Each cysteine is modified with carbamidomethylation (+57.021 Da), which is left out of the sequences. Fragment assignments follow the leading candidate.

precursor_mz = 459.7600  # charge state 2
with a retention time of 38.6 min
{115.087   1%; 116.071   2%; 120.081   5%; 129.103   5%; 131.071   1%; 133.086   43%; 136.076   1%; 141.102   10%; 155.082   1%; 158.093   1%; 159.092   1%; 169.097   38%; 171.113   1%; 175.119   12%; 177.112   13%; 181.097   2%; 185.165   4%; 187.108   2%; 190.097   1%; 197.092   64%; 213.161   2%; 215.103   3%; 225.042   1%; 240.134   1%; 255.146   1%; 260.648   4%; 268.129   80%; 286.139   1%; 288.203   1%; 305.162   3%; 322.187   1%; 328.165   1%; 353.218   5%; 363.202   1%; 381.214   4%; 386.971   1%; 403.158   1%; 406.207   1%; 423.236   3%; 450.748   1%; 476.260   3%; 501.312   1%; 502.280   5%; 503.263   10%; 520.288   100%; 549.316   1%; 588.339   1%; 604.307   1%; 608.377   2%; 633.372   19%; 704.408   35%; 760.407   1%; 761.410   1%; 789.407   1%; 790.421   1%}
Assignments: y1+ = 175.119, y2+ = 322.187, y3+ = 423.236, y4+ = 520.288, y4++ = 260.648, y5+ = 633.372, y6+ = 704.408, b2+ = 215.103, b3+ = 286.139, y1-NH3+ = 158.093, y2-NH3+ = 305.162, y3-NH3+ = 406.207, y4-H2O+ = 502.280, y4-NH3+ = 503.263, b2-H2O+ = 197.092, b3-H2O+ = 268.129, b4-H2O+ = 381.214, a1+ = 116.071, a2+ = 187.108, precursor-H2O++ = 450.748, int AALP = 353.218, F immonium = 120.081
Peptide candidates: {"(ac)-TAALPTFR": "90%"}
PTMs: acetylation on the N-terminus
Elemental formula: C42H67N11O12
Calculated monoisotopic mass: 917.4971 Da
Explained intensity: 71%
Neutral mass: 917.505 Da

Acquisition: Source species: Homo sapiens. Proteins were subjected to digestion with trypsin. Fragment ions were generated by HCD.